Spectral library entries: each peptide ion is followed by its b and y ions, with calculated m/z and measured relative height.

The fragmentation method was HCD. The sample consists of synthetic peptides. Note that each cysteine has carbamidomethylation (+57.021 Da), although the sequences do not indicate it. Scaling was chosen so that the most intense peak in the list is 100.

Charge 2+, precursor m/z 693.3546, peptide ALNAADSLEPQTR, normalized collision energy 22
<pre>
175.119 | 3 [y1],
185.128 | 8 [b2],
276.167 | 3 [y2],
299.171 | 23 [b3],
370.208 | 24 [b4],
441.246 | 20 [b5],
501.278 | 100 [y4],
544.273 | 1 [y10^2],
556.273 | 13 [b6],
601.294 | 25 [y11^2],
630.321 | 45 [y5],
643.305 | 10 [b7],
657.836 | 1 [y12^2],
743.405 | 21 [y6],
756.389 | 11 [b8],
830.437 | 31 [y7],
885.431 | 30 [b9],
945.464 | 68 [y8],
1016.501 | 50 [y9],
1087.538 | 21 [y10],
1110.543 | 1 [b11],
1201.581 | 12 [y11]
</pre>

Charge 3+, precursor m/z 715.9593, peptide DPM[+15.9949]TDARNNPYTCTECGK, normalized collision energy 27
<pre>
147.113 | 16 [y1],
213.087 | 10 [b2],
360.122 | 10 [b3],
364.165 | 11 [y3],
461.170 | 13 [b4],
516.214 | 34 [b9^2],
558.228 | 43 [y9^2],
564.741 | 18 [b10^2],
594.255 | 13 [y5],
646.272 | 13 [b11^2],
754.286 | 30 [y6],
785.840 | 53 [y13^2],
843.354 | 30 [y14^2],
855.333 | 76 [y7],
893.878 | 100 [y15^2],
967.396 | 48 [y16^2],
1018.397 | 9 [y8],
1031.421 | 13 [b9],
1115.450 | 29 [y9]
</pre>

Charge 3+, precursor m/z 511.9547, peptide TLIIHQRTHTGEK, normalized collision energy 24
<pre>
147.113 | 3 [y1],
215.139 | 22 [b2],
328.223 | 6 [b3],
478.749 | 5 [y8^2],
547.279 | 15 [y9^2],
550.820 | 2 [b9^2],
603.821 | 40 [y10^2],
660.363 | 100 [y11^2],
694.376 | 5 [b12^2],
716.905 | 4 [y12^2]
</pre>

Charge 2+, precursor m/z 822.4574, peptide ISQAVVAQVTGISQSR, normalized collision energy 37
<pre>
175.119 | 15 [y1],
201.123 | 7 [b2],
262.151 | 7 [y2],
329.182 | 18 [b3],
390.210 | 4 [y3],
400.219 | 34 [b4],
477.242 | 23 [y4],
499.287 | 16 [b5],
573.317 | 1 [y11^2],
590.326 | 4 [y5],
598.356 | 4 [b6],
647.347 | 24 [y6],
669.393 | 3 [b7],
748.395 | 44 [y7],
847.463 | 32 [y8],
975.522 | 44 [y9],
1046.559 | 100 [y10],
1145.627 | 100 [y11],
1244.696 | 29 [y12],
1315.733 | 20 [y13],
1443.791 | 1 [y14],
1530.823 | 2 [y15]
</pre>

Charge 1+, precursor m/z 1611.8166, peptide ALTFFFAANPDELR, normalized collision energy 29
<pre>
175.119 | 22 [y1],
288.203 | 50 [y2],
417.246 | 100 [y3],
629.325 | 27 [y5],
727.381 | 4 [b6],
743.368 | 7 [y6],
798.419 | 7 [b7],
814.405 | 5 [y7],
869.456 | 11 [b8],
885.442 | 5 [y8],
983.499 | 11 [b9],
1032.511 | 4 [y9],
1324.621 | 3 [b12],
1437.705 | 4 [b13]
</pre>

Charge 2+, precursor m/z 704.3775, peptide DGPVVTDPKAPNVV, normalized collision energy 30
<pre>
118.086 | 2 [y1],
217.155 | 7 [y2],
270.108 | 35 [b3],
369.177 | 59 [b4],
428.250 | 23 [y4],
468.245 | 40 [b5],
499.287 | 11 [y5],
569.293 | 8 [b6],
596.304 | 6 [b12^2],
618.353 | 8 [y12^2],
627.382 | 2 [y6],
645.838 | 7 [b13^2],
684.320 | 7 [b7],
724.435 | 100 [y7],
839.462 | 9 [y8],
940.510 | 47 [y9],
980.505 | 7 [b10],
1039.578 | 31 [y10],
1138.647 | 4 [y11],
1191.600 | 12 [b12]
</pre>

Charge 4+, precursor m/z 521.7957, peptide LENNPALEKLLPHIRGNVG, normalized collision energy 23
<pre>
175.108 | 2 [y2],
243.134 | 27 [b2],
425.238 | 6 [y8^2],
471.220 | 3 [b4],
481.780 | 4 [y9^2],
482.624 | 1 [y13^3],
490.609 | 2 [b13^3],
538.322 | 2 [y10^2],
538.654 | 19 [y15^3],
576.669 | 8 [y16^3],
602.370 | 2 [y11^2],
614.683 | 100 [y17^3],
615.357 | 38 [y6],
637.358 | 2 [b17^3],
657.697 | 54 [y18^3],
666.891 | 6 [y12^2],
723.433 | 8 [y13^2],
752.416 | 2 [y7],
758.952 | 3 [y14^2],
807.478 | 26 [y15^2],
849.469 | 6 [y8],
864.499 | 2 [y16^2]
</pre>